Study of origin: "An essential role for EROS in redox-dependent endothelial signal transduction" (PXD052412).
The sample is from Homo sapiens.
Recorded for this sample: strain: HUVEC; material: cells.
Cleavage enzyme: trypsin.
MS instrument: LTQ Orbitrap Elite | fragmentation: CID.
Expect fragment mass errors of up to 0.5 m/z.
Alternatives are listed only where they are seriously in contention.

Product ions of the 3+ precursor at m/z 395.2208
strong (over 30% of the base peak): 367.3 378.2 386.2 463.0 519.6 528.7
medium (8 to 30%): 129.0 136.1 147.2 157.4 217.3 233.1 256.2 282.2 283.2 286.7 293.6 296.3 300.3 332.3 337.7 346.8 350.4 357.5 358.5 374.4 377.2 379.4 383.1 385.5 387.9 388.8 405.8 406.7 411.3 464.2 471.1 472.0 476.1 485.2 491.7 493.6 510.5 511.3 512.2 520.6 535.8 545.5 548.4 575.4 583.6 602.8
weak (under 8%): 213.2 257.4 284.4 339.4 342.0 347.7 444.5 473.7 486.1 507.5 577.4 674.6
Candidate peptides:
1) KQDLYNKFK (leaning, 70%)
2) something else (doubtful, 30%)
Precursor neutral mass: 1182.641 Da
Marked peaks: 147.2 (y1), 350.4 (y5^2), 528.7 (y8^2), 485.2 (b4), 519.6 (b8^2), 136.1 (Y immonium), 486.1 (b4 M+1)